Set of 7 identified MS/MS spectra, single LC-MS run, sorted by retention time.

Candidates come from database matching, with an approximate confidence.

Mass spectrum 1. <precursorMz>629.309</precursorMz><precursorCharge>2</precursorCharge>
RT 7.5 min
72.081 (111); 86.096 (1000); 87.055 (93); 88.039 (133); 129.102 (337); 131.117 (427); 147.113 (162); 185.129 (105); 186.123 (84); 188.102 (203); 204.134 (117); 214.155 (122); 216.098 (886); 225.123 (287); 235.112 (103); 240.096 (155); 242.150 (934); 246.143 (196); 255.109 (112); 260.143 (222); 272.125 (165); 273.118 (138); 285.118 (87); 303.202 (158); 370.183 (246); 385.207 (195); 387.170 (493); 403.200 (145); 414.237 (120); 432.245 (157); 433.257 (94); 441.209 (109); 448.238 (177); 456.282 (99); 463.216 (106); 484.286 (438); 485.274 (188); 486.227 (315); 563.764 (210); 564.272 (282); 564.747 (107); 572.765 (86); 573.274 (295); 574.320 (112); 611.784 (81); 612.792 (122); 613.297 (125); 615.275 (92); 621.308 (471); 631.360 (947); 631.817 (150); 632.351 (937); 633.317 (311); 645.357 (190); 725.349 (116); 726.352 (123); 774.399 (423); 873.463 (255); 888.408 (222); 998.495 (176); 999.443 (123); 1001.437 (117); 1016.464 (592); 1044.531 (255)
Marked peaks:
ion	m/z
y1 +K	147.113
y4 +EAT	448.238
y6 +NY	725.349
y7 +Y	888.408
y8 +Q	1016.464
y9^2 +Q	572.765
b2 +IQ	242.150
y1-H2O	129.102
y8-NH3	999.443
y9-H2O^2	563.764
b2-NH3	225.123
a2	214.155
imm L/I	86.096
imm N	87.055
Potential peptides:
* IQQYNYEATK | 0.99
Order taken from the database: N5-Y6, E7-T9

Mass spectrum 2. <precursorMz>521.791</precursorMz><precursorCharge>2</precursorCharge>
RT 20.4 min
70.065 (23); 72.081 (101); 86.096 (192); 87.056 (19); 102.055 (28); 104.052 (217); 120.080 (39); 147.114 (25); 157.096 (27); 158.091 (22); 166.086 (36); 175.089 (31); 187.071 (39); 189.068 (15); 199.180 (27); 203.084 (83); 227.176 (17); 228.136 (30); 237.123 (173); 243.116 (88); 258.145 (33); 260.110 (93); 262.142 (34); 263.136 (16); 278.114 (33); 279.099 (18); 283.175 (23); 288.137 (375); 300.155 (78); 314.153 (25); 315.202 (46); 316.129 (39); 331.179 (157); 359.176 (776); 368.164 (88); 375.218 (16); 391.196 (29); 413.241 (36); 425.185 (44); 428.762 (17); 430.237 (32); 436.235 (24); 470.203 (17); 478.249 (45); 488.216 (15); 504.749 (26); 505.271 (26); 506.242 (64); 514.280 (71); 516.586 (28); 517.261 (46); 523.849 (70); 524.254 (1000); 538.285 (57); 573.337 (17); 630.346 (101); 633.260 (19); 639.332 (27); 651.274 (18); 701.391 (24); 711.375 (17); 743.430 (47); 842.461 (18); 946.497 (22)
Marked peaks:
ion	m/z
y1 +K	147.114
y3 +PA	315.202
y4 +D	430.237
y5 +S	517.261
y6 +L	630.346
y7 +L	743.430
y8^2 +I	428.762
b2 +AD	187.071
b3 +I	300.155
b4 +L	413.241
imm P	70.065
imm L/I	86.096
Potential peptides:
* ADILLSDPAK | 0.90
Order taken from the database: A1-D2, P8-A9

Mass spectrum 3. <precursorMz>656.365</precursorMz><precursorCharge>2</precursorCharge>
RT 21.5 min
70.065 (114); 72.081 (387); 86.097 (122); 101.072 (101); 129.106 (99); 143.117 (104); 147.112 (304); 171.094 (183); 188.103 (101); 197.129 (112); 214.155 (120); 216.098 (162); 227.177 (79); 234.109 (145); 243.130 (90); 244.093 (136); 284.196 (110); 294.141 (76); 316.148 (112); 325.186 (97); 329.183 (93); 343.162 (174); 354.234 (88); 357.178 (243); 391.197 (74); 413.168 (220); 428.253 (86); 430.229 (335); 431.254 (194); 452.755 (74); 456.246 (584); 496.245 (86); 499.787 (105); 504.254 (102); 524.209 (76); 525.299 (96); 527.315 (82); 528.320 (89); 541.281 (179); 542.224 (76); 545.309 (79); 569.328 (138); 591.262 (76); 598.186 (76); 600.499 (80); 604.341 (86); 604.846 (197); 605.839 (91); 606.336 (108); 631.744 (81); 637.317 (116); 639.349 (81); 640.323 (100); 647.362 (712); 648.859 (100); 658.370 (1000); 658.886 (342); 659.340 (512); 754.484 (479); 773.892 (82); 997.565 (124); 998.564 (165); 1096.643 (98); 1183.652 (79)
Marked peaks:
ion	m/z
y1 +K	147.112
y7	754.484
y9 +DQ	997.565
y10 +V	1096.643
y11 +S	1183.652
b2 +QS	216.098
b4-NH3	413.168
a1	101.072
a2	188.103
precursor-H2O^2	647.362
int IGL	284.196
int QPV	325.186
int VDQ	343.162
imm P	70.065
imm V	72.081
imm L/I	86.097
Potential peptides:
* QSVDQPVQIGLK | 0.90
Order taken from the database: D4-Q5, P6-L11

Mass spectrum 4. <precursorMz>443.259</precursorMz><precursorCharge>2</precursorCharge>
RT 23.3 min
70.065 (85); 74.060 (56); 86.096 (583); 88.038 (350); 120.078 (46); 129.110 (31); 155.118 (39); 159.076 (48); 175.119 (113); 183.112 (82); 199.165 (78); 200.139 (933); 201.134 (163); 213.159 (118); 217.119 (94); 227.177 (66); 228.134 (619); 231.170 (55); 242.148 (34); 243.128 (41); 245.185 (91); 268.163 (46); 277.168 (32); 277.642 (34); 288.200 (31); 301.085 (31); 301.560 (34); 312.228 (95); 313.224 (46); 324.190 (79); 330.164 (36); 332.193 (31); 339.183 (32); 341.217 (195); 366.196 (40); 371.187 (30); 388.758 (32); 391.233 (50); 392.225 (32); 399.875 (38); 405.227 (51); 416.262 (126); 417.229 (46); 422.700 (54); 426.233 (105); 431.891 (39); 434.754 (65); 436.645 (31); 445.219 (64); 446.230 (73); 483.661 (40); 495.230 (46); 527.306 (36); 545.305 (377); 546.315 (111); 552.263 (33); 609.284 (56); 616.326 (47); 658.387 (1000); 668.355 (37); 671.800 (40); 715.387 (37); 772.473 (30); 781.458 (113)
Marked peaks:
ion	m/z
y1 +R	175.119
y2 +L	288.200
y3 +Q	416.262
y4 +E	545.305
y5 +L	658.387
b2 +NL	228.134
b3 +L	341.217
b3-NH3	324.190
a2	200.139
a3	313.224
precursor-NH3^2	434.754
int LL	227.177
int QL	242.148
imm L/I	86.096
Potential peptides:
* NLLEQLR | 0.95
Order taken from the database: N1-L2

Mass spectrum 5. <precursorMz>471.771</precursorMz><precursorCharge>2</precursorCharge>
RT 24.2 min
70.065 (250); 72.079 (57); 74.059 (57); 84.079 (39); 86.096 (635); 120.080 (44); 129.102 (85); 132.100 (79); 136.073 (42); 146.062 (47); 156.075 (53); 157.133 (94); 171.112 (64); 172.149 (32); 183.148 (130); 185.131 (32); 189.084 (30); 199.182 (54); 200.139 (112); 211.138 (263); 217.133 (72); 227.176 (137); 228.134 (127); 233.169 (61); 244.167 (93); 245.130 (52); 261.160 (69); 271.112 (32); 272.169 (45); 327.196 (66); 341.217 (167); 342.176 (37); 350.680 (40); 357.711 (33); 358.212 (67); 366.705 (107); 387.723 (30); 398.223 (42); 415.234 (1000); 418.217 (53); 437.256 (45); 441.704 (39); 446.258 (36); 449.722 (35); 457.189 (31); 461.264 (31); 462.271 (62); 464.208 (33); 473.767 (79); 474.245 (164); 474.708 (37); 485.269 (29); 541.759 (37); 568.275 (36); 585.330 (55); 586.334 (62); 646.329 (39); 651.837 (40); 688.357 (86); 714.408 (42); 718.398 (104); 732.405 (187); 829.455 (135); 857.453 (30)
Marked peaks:
ion	m/z
y2 +PK	244.167
y6	732.405
y6^2	366.705
y7 +P	829.455
y7^2	415.234
b3 +IPF	358.212
y1-H2O	129.102
a2	183.148
int IN-CO	200.139
int PF-CO	217.133
int IN	228.134
int PF	245.130
int FI	261.160
int INN	342.176
imm P	70.065
imm L/I	86.096
imm F	120.080
Potential peptides:
* IPFINNPK | 0.99
Order taken from the database: I4-N6, P7-K8

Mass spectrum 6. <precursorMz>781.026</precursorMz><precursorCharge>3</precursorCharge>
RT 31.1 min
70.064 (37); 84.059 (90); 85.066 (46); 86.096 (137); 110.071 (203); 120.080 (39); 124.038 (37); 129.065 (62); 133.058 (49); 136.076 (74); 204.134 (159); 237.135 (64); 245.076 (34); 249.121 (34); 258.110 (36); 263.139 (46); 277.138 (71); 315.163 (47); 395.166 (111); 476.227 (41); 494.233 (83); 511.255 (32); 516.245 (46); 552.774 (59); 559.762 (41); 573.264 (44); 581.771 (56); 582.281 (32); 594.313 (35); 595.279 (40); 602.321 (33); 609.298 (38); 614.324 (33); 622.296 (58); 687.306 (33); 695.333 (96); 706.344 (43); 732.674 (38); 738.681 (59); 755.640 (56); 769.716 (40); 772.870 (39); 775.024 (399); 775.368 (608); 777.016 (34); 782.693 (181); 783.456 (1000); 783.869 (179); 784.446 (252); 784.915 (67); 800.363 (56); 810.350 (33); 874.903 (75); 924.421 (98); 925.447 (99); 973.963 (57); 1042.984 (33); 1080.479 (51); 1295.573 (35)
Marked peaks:
ion	m/z
y2 +GK	204.134
y9	1080.479
y14^2	800.363
y16^2 +TF	924.421
y17^2 +V	973.963
b2 +EQ	258.110
b3 +H	395.166
b4 +V	494.233
b5 +T	595.279
b10^2	581.771
b14^2	810.350
y3-H2O	315.163
b4-H2O	476.227
b11-H2O^2	622.296
precursor-H2O^3	775.024
int HV	237.135
int ED	245.076
int TF	249.121
imm P	70.064
imm L/I	86.096
imm H	110.071
imm F	120.080
Potential peptides:
* EQHVTFPAHDVNEDLFEEGK | 0.99
Order taken from the database: E1-Q2, P7-D10, N12-D14, L15-E18, G19-K20

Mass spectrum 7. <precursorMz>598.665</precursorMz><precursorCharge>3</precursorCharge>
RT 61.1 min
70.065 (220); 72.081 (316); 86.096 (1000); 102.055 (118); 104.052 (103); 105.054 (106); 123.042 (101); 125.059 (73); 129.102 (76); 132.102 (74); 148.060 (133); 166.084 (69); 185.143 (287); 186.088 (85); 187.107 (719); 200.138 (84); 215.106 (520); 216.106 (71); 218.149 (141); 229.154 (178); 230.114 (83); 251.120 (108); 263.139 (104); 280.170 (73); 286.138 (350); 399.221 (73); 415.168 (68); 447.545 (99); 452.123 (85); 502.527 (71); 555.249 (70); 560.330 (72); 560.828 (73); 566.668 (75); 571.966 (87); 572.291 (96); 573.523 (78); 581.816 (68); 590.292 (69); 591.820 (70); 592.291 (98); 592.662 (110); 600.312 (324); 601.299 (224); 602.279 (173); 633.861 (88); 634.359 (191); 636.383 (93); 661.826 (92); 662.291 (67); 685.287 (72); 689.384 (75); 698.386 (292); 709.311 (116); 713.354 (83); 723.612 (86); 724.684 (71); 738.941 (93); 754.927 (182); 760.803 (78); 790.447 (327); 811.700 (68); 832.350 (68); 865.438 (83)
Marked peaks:
ion	m/z
y2 +AK	218.149
y11^2	560.330
y12^2 +F	633.861
y13^2 +E	698.386
y14^2 +I	754.927
y15^2 +A	790.447
b2 +DV	215.106
b3 +A	286.138
b4 +I	399.221
y1-H2O	129.102
y2-H2O	200.138
y13-H2O^2	689.384
a2	187.107
precursor-H2O^3	592.662
imm P	70.065
imm V	72.081
imm L/I	86.096
imm E	102.055
y11^2+i	560.828
Potential peptides:
* DVAIEFPGHIIVGLDAK | 0.90
Order taken from the database: D1-V2, P7-D15, A16-K17

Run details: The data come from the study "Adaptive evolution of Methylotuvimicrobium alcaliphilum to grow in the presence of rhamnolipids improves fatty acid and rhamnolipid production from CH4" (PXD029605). The material is from Methylotuvimicrobium alcaliphilum 20Z. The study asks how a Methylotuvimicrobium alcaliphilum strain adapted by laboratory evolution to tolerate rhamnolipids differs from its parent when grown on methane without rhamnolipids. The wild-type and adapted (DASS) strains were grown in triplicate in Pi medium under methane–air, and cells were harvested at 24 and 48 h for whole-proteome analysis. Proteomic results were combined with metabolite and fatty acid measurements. Batch cultures in 10 ml Pi medium (3% NaCl) under methane:air at 30°C; cells harvested at 24 and 48 h, stored at −80°C; whole-proteome digestion and LC-MS/MS per published protocol; label-free NSAF quantification. Experimental condition: material: cells; medium: Pi medium with methane. The digesting enzyme was trypsin. Spectrometer: 6550 iFunnel Q-TOF LC/MS.